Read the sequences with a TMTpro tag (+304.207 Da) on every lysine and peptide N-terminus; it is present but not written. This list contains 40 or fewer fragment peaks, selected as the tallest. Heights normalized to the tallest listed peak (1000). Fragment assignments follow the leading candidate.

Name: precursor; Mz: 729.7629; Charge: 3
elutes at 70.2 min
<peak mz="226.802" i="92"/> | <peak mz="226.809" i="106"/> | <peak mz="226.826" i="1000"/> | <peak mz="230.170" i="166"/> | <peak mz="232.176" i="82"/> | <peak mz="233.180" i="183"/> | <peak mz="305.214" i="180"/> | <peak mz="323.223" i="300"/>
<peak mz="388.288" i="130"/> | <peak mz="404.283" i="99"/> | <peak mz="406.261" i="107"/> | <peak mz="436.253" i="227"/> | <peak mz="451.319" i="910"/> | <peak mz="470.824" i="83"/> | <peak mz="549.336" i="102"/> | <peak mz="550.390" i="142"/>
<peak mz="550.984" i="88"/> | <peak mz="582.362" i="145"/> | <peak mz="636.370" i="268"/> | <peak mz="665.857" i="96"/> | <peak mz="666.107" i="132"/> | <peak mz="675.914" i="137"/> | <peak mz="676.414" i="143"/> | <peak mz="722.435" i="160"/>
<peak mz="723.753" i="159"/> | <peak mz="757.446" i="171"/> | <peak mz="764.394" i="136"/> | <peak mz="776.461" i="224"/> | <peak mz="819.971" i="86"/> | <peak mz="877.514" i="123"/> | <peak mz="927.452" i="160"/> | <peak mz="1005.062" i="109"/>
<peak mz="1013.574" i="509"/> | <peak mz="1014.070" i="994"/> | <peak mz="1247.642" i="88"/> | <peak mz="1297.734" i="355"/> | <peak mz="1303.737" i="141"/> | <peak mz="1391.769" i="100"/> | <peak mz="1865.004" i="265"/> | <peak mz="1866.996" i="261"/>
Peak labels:
y1	451.32
y3²⁺	470.82
y8²⁺	776.46
y9²⁺	819.97
b1	436.25
b2	549.34
b3	636.37
b8	1247.64
p-H2O³⁺	723.75
whole tag	305.21
Rank 1: MLSPQAWEGKK
ID confidence: confident
Theoretical neutral mass: 2186.2703 Da
Mass error: -1.6 ppm
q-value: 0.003
Residues whose order the peaks leave open: P4-E8, G9-K10

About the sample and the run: Digestion protease: trypsin. The mass spectrometer was Orbitrap Fusion Lumos.